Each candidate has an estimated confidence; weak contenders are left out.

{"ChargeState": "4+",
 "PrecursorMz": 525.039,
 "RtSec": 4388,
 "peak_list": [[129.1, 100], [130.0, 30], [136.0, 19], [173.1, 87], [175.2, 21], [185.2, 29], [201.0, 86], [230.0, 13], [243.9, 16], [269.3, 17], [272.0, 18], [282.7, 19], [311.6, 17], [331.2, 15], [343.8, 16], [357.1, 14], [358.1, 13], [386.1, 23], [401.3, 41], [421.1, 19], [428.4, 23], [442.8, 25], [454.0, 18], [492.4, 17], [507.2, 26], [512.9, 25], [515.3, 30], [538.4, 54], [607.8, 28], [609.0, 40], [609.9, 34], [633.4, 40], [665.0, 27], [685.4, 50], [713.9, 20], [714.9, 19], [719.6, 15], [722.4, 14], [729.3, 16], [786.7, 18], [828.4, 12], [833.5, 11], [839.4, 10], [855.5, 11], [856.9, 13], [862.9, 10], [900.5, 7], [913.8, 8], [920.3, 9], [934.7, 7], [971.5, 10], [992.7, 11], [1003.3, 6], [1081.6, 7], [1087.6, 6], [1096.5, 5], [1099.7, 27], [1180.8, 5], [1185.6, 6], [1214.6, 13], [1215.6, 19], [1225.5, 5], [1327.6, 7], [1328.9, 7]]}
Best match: AEALGTKVIDEDGLFHLIR
Match probability: 99%
Modifications: none | Bond coverage: 13 of 18 | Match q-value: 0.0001 | Source protein: Replication factor C subunit 1 (rfc1.L, A0A974DXM6) | Location: 454-472 | Organism: Xenopus laevis | Neutral mass: 2096.127 Da | Order taken from the database: A1-E2, T6-K7, E11-D12, G13-L14
Peak identities:
175.2,y1 +R
401.3,y3 +LI
538.4,y4 +H
685.4,y5 +F
855.5,y7 +GL
428.4,y7^2+
1099.7,y9 +ED
1214.6,y10 +D
607.8,y10^2+
1327.6,y11 +I
713.9,y12^2+ +V
828.4,y14^2+ +TK
856.9,y15^2+ +G
913.8,y16^2+ +L
633.4,y17^3+ +A
201.0,b2 +AE
272.0,b3 +A
1081.6,y9-H2O
173.1,a2
515.3,a6

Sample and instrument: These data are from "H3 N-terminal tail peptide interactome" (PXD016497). The sample was taken from Xenopus laevis. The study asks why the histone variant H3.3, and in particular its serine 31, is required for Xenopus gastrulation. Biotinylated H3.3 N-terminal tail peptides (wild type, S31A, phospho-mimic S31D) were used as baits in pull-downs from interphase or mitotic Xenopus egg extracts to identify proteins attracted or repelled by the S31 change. Sample details: material: egg extract; extract: biotinylated H3.3 N-terminal tail peptide pull-down, streptavidin beads. Protein digestion was performed with trypsin. Spectra were acquired by HCD fragmentation; the instrument was Orbitrap Fusion. Fragments were measured at unit resolution, so match them within 0.5 m/z.